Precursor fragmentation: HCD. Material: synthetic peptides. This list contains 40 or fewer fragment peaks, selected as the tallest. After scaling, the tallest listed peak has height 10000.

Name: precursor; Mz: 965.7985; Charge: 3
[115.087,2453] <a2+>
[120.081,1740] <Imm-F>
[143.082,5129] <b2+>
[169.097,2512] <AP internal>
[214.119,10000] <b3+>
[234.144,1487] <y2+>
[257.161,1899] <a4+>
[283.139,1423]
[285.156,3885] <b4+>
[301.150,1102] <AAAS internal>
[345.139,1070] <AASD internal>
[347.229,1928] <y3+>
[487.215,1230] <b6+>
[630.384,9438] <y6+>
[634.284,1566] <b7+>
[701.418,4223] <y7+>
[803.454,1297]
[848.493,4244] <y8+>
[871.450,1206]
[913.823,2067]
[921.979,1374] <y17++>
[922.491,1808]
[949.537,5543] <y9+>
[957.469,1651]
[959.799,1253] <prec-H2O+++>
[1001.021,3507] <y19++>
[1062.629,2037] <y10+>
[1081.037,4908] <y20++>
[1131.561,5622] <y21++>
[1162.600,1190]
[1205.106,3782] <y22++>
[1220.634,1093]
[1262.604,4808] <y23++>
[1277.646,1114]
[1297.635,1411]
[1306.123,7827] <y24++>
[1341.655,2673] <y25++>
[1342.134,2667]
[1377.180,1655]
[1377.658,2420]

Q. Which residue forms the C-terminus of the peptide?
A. K (lysine).

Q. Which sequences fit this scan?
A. AAAASDFTC[+57.0215]ASTSRSDSFLTFAPSVLSK 99%